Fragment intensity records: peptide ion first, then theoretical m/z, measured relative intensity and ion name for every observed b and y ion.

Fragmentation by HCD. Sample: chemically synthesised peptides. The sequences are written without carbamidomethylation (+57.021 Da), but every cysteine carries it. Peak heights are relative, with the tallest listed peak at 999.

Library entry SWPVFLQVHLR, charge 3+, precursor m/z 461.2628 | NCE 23
(175.119; 10) y1,
(274.119; 250) b2,
(288.203; 10) y2,
(425.262; 20) y3,
(456.774; 70) y7²⁺,
(506.309; 40) y8²⁺,
(524.330; 20) y4,
(554.835; 999) y9²⁺,
(652.389; 30) y5,
(765.473; 20) y6,
(912.541; 80) y7

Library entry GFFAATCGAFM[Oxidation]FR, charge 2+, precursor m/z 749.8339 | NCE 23
(175.119; 80) y1,
(205.097; 70) b2,
(322.187; 150) y2,
(352.166; 490) b3,
(423.203; 380) b4,
(452.694; 20) y7²⁺,
(469.223; 150) y3,
(494.240; 340) b5,
(503.218; 60) y8²⁺,
(538.736; 50) y9²⁺,
(574.255; 150) y10²⁺,
(595.287; 190) b6,
(616.291; 330) y4,
(647.789; 450) y11²⁺,
(687.328; 120) y5,
(744.350; 529) y6,
(755.318; 90) b7,
(812.340; 40) b8,
(883.377; 100) b9,
(904.380; 659) y7,
(1005.428; 999) y8,
(1030.445; 60) b10,
(1076.465; 699) y9,
(1147.502; 310) y10,
(1177.480; 60) b11,
(1294.571; 60) y11,
(1324.549; 40) b12

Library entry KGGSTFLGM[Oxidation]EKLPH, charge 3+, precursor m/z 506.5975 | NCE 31
(156.077; 999) y1,
(186.124; 50) b2,
(243.145; 10) b3,
(247.658; 60) y4²⁺,
(253.130; 909) y2,
(289.650; 10) b6²⁺,
(312.179; 50) y5²⁺,
(330.177; 30) b4,
(346.192; 50) b7²⁺,
(366.214; 190) y3,
(374.703; 50) b8²⁺,
(385.697; 180) y6²⁺,
(414.208; 400) y7²⁺,
(431.225; 210) b5,
(448.221; 30) b9²⁺,
(470.750; 230) y8²⁺,
(494.309; 150) y4,
(544.284; 120) y9²⁺,
(576.790; 60) b11²⁺,
(578.293; 759) b6,
(594.808; 70) y10²⁺,
(623.351; 200) y5,
(633.332; 270) b12²⁺,
(638.324; 60) y11²⁺,
(666.834; 140) y12²⁺,
(681.858; 210) b13²⁺,
(691.377; 170) b7,
(695.345; 669) y13²⁺,
(748.399; 220) b8,
(770.387; 90) y6,
(827.408; 370) y7,
(895.434; 50) b9,
(940.492; 100) y8,
(1024.477; 70) b10,
(1087.560; 30) y9

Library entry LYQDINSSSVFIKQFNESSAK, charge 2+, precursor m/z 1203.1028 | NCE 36
(147.113; 206) y1,
(218.150; 195) y2,
(277.155; 739) b2,
(305.182; 271) y3,
(392.214; 532) y4,
(405.213; 293) b3,
(520.240; 999) b4,
(521.257; 521) y5,
(633.324; 195) b5,
(635.299; 478) y6,
(782.368; 803) y7,
(910.427; 760) y8,
(1038.521; 825) y9,
(1151.605; 391) y10,
(1298.674; 489) y11,
(1484.774; 261) y13,
(1571.806; 195) y14,
(1772.881; 141) y16

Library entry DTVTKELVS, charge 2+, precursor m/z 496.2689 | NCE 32
(106.050; 569) y1,
(205.118; 210) y2,
(217.082; 549) b2,
(316.150; 100) b3,
(417.198; 220) b4,
(545.293; 140) b5,
(575.340; 160) y5,
(674.336; 929) b6,
(676.388; 430) y6,
(775.456; 170) y7,
(787.420; 999) b7,
(886.488; 90) b8

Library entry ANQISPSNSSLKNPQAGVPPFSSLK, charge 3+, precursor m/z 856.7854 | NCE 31
(147.113; 30) y1,
(186.087; 130) b2,
(260.197; 10) y2,
(314.146; 420) b3,
(347.229; 30) y3,
(388.221; 30) y7²⁺,
(427.230; 70) b4,
(434.261; 50) y4,
(514.262; 50) b5,
(581.329; 20) y5,
(611.315; 40) b6,
(614.340; 40) y12²⁺,
(678.382; 90) y6,
(735.409; 10) y14²⁺,
(775.435; 999) y7,
(812.390; 10) b8,
(874.503; 30) y8,
(878.983; 10) y17²⁺,
(897.461; 30) b18²⁺,
(899.422; 20) b9,
(931.525; 120) y9,
(979.521; 10) y19²⁺,
(1002.562; 120) y10,
(1028.047; 170) y20²⁺,
(1071.563; 150) y21²⁺,
(1128.105; 40) y22²⁺,
(1130.620; 10) y11,
(1211.622; 20) b24²⁺,
(1227.673; 200) y12,
(1341.716; 80) y13,
(1469.811; 20) y14

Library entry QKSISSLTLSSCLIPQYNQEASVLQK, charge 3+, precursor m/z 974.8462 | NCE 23
(388.255; 34) y3,
(646.829; 69) b12²⁺,
(702.859; 999) y12²⁺,
(703.371; 586) b13²⁺,
(759.402; 69) y13²⁺,
(759.913; 69) b14²⁺,
(1016.537; 69) y9,
(1179.600; 69) y10,
(1388.713; 34) b25²⁺,
(1404.712; 861) y12,
(1405.736; 517) b13,
(1518.820; 241) b14

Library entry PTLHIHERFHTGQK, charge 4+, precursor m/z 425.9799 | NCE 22
(380.528; 182) y9³⁺,
(418.223; 272) y10³⁺,
(449.251; 182) b4,
(463.909; 182) y11³⁺,
(501.604; 454) y12³⁺,
(501.759; 91) y8²⁺,
(518.936; 182) b13³⁺,
(535.287; 999) y13³⁺,
(570.299; 272) y5

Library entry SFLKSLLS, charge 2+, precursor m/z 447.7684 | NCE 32
(106.050; 999) y1,
(219.134; 240) y2,
(235.108; 669) b2,
(348.192; 170) b3,
(476.287; 160) b4,
(547.345; 270) y5,
(563.319; 250) b5,
(660.429; 430) y6,
(676.403; 539) b6

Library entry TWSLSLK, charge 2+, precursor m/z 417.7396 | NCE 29
(147.113; 140) y1,
(260.197; 110) y2,
(288.134; 130) b2,
(347.229; 220) y3,
(460.313; 90) y4,
(547.345; 999) y5,
(733.424; 160) y6

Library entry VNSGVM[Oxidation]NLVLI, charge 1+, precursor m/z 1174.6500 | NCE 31
(358.172; 270) b4,
(457.241; 140) b5,
(604.276; 250) b6,
(718.319; 230) b7,
(831.403; 999) b8,
(930.471; 240) b9,
(1043.555; 80) b10

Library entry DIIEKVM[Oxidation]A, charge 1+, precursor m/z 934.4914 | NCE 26
(229.118; 130) b2,
(237.090; 40) y2,
(336.159; 50) y3,
(342.202; 220) b3,
(464.254; 360) y4,
(471.245; 410) b4,
(593.296; 280) y5,
(599.340; 180) b5,
(698.408; 999) b6,
(706.380; 120) y6,
(819.464; 50) y7,
(845.444; 320) b7